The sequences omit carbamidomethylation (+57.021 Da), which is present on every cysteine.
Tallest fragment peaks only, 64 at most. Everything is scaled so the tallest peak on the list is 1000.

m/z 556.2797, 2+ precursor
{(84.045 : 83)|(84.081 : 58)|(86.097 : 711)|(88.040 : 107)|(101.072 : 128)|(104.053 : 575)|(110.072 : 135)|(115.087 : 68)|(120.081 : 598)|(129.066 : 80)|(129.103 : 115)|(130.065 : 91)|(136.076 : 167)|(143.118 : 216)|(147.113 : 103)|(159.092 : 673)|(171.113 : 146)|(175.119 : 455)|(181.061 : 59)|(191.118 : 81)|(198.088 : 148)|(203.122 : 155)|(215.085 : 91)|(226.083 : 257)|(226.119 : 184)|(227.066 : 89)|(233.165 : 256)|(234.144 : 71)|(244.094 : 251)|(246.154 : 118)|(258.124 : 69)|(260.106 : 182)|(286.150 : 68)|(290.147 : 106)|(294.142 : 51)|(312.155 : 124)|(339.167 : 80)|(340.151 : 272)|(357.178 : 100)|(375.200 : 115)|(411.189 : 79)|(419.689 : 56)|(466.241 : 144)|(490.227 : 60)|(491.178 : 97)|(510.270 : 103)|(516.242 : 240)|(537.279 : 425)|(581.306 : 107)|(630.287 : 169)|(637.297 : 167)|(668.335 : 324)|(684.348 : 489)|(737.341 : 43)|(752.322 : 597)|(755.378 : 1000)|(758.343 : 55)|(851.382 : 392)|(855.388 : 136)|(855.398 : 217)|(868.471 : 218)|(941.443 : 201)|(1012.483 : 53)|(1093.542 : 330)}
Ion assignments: 175.119 y1+ +R | 510.270 y4+ +STF | 581.306 y5+ +A | 668.335 y6+ +S | 755.378 y7+ +S | 941.443 y8+ +W | 1012.483 y9+ +A | 171.113 b2+ +VA | 143.118 a2+ | 120.081 imm F | 159.092 imm W
Peptide candidates:
1) VAWSSASTFR, secure
Calculated mass: 1110.5458 Da
Intensity explained: 29%
Bonds covered: 7 of 9
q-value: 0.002
Observed mass: 1110.545 Da
Residues the ladder does not order: S7-F9

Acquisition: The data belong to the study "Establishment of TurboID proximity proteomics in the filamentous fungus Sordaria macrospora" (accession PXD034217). Material from Sordaria macrospora was analysed. The sample: material: mycelium; medium: Sordaria Westergaard's medium with 50 nM biotin and 40 mg/L arginine; time: 4 days growth; treatment: biotin boost 10 µM, 30 min; extract: biotin affinity purification (Strep-Tactin). The proteins had been digested by trypsin. MS used: Q Exactive HF. Processing: isotope clusters collapsed and converted to charge 1; other peaks left as measured.